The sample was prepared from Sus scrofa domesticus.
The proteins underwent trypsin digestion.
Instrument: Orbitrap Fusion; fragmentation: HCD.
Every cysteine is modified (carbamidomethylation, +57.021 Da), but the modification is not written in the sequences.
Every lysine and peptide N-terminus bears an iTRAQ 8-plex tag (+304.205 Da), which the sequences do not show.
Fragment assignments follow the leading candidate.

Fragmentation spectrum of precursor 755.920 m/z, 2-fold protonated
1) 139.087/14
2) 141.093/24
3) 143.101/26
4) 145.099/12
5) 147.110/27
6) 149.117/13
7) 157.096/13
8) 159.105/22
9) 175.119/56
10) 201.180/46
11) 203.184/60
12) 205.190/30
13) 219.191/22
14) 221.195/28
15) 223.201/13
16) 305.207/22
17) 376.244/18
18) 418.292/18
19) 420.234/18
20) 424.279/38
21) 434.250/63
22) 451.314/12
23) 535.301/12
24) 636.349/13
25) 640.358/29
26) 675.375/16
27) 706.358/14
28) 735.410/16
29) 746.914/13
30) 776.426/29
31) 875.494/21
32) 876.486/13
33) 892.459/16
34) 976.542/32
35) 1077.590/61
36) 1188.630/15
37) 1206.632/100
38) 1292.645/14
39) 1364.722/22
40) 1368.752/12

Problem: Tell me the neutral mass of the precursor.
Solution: 1509.825 Da, i.e. (m/z − 1.00728) × 2.

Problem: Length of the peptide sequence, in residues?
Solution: The peptide is 11 residues long.

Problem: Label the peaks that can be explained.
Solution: b1 434.250, y10 1077.590, y1 175.119, y9 976.542, y7 776.426, y8 875.494, b4 735.410, y6 675.375, b3 636.349, parent-H2O²⁺ 746.914, b2 535.301

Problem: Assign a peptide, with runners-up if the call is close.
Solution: ETTVTSATQIR - secure

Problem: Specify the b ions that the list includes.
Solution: b1, b2, b3 and b4.

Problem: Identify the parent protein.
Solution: Titin (A0A8D0P1X1), residues 360 to 370 (other genes whose proteins hold it: 32).